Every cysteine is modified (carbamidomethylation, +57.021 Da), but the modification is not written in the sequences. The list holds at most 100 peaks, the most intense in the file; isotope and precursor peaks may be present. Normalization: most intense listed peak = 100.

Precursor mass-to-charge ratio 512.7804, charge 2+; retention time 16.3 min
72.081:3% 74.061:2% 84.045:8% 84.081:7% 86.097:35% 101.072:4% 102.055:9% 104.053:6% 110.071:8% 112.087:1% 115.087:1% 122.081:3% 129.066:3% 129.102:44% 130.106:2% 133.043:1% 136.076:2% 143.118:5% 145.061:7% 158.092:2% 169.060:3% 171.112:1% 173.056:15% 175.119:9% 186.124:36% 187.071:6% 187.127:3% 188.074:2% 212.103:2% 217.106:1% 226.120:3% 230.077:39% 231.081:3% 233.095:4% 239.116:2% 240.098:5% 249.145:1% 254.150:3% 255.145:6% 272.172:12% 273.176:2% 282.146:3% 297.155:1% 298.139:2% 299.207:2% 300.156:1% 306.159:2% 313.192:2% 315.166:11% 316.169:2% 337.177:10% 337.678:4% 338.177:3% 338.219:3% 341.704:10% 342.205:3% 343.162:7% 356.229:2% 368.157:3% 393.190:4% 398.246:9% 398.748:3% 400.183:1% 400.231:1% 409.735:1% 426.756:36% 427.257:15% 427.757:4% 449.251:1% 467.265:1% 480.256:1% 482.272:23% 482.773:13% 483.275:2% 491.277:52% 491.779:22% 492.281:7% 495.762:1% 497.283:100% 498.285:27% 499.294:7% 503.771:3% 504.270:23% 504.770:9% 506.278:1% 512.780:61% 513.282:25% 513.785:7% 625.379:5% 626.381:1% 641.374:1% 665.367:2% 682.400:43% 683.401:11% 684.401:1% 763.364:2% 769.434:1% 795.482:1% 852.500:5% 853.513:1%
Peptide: (carb)-EGLGKPQPR - 99%
Mods: carbamylation on the N-terminus
Backbone bonds with an ion: 8 of 8
From protein: Zinc finger protein 48 (ZNF48, Q96MX3)
Protein positions: 83-91
Measured neutral mass: 1023.546 Da
Annotated peaks:
y1: 175.12
y2: 272.17
y3: 400.23
y4: 497.28
y4^2: 249.15
y5: 625.38
y5^2: 313.19
y6: 682.40
y6^2: 341.70
y7: 795.48
y7^2: 398.25
y8: 852.50
y8^2: 426.76
b1: 173.06
b2: 230.08
b3: 343.16
b4: 400.18
y1-NH3: 158.09
y2-NH3: 255.15
y4-NH3: 480.26
y6-NH3: 665.37
a1: 145.06
a3: 315.17
precursor-H2O^2: 503.77
precursor-NH3^2: 504.27
precursor^2: 512.78
int GL-CO: 143.12
int GL: 171.11
int GK: 186.12
int PQ: 226.12
int LGK: 299.21
int GLGK: 356.23
imm. E-H2O: 84.05
imm. K-NH3: 84.08
imm. L/I: 86.10
imm. Q: 101.07
imm. E: 102.06
imm. R-NH3: 112.09
int GK M+1: 187.13
b2 M+1: 231.08
y2 M+1: 273.18
a3 M+1: 316.17
y6^2 M+1: 342.21
y7^2 M+1: 398.75
y8^2 M+1: 427.26
y8^2 M+2: 427.76
y4 M+1: 498.29
precursor-NH3^2 M+1: 504.77
precursor^2 M+1: 513.28
precursor^2 M+2: 513.79
y5 M+1: 626.38
y6 M+1: 683.40
y6 M+2: 684.40

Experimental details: The analysed material came from Homo sapiens. Peptides were produced with trypsin as the protease. Fragmentation | HCD.